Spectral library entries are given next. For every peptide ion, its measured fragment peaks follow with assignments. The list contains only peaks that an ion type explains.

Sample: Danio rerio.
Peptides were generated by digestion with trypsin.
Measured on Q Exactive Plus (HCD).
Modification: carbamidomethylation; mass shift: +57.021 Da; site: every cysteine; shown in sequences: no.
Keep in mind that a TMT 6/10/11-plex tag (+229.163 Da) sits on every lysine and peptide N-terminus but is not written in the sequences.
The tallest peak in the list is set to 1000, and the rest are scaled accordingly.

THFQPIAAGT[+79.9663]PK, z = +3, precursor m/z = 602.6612
mz 101.071 intens 135 = Q immonium / mz 110.071 intens 176 = H immonium
mz 120.081 intens 269 = F immonium / mz 183.149 intens 390 = internal PI-CO
mz 211.144 intens 123 = internal PI / mz 230.170 intens 457 = cleaved tag
mz 234.641 intens 42 = b2(2+) / mz 237.168 intens 119 = y2(2+)
mz 278.686 intens 67 = y3-H3PO4(2+) / mz 282.181 intens 110 = internal PIA
mz 307.196 intens 150 = y4-H3PO4(2+) / mz 308.175 intens 52 = b3(2+)
mz 331.217 intens 47 = b1 / mz 342.715 intens 33 = y5-H3PO4(2+)
mz 372.204 intens 1000 = b4(2+) / mz 376.275 intens 354 = y1
mz 378.233 intens 54 = y6-H3PO4(2+) / mz 420.730 intens 169 = b5(2+)
mz 440.280 intens 31 = a2 / mz 450.265 intens 35 = b2-H2O
mz 468.276 intens 283 = b2 / mz 473.327 intens 907 = y2
mz 477.273 intens 137 = b6(2+) / mz 483.300 intens 55 = y8-H3PO4(2+)
mz 512.792 intens 83 = b7(2+) / mz 556.364 intens 122 = y3-H3PO4
mz 587.349 intens 49 = a3 / mz 613.386 intens 249 = y4-H3PO4
mz 615.344 intens 318 = b3 / mz 684.421 intens 125 = y5-H3PO4
mz 711.361 intens 36 = y4 / mz 715.410 intens 92 = a4
mz 743.401 intens 604 = b4 / mz 755.459 intens 283 = y6-H3PO4
mz 782.396 intens 49 = y5 / mz 853.435 intens 43 = y6
mz 868.539 intens 30 = y7-H3PO4 / mz 925.540 intens 32 = a6
mz 953.532 intens 32 = b6 / mz 965.593 intens 96 = y8-H3PO4
Assignment confidence: 0.99

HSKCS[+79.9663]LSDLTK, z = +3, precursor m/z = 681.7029
mz 110.071 intens 81 = H immonium / mz 230.169 intens 250 = cleaved tag
mz 367.227 intens 48 = b1 / mz 376.273 intens 85 = y1
mz 477.320 intens 41 = y2 / mz 486.276 intens 27 = b4(2+)
mz 520.786 intens 78 = b5-H3PO4(2+) / mz 590.403 intens 86 = y3
mz 649.038 intens 1000 = precursor-H3PO4(3+) / mz 675.695 intens 71 = precursor-H2O(3+)
mz 678.357 intens 67 = b8-H3PO4(2+) / mz 727.345 intens 36 = b8(2+)
mz 789.944 intens 30 = y10-H3PO4(2+) / mz 790.447 intens 33 = y10-H3PO4(2+)+i
mz 792.462 intens 44 = y5 / mz 905.538 intens 33 = y6
Assignment confidence: 0.90
Other contenders: HS[+79.9663]KCSLSDLTK [0.10]